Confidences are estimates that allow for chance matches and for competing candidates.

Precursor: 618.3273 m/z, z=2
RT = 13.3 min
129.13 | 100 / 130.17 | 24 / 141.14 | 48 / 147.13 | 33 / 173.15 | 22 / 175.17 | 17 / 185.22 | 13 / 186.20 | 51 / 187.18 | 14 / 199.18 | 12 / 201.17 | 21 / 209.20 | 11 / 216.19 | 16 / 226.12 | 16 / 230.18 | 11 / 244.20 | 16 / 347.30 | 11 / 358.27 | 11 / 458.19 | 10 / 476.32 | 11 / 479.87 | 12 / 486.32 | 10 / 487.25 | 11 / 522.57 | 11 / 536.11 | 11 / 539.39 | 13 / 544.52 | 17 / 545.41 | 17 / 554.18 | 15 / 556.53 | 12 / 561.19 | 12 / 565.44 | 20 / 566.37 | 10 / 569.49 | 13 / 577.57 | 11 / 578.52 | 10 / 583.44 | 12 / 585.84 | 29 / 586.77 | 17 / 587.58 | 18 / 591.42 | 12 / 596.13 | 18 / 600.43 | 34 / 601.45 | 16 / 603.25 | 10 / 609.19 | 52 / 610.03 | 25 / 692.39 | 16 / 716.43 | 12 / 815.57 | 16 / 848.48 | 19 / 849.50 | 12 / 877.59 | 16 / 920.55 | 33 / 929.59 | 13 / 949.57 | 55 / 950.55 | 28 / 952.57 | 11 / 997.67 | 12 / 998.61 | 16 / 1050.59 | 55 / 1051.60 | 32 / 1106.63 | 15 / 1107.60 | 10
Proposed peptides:
- [+57.0215]-KTTGVSEESLK | 55%
- K[+57.0215]TTGVSEESLK | 10%
Too few site-determining ions to place the modification firmly.
Precursor neutral mass: 1234.640 Da
Assignments (top candidate):
129.13: y(1)-H2O
147.13: y(1)
186.20: b(1)
347.30: y(3)
476.32: y(4)
609.19: precursor-H2O^2
692.39: y(6)
848.48: y(8)
849.50: y(8) M+1
949.57: y(9)
950.55: y(9) M+1
1050.59: y(10)
1051.60: y(10) M+1

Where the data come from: The sample was obtained from Exaiptasia diaphana. Experimental condition: material: host tissue fraction (symbionts removed). Cleavage enzyme: trypsin. Instrument used: Orbitrap Fusion Lumos. Fragmentation used: HCD. Fragments were measured at unit resolution, so match them within 0.5 m/z.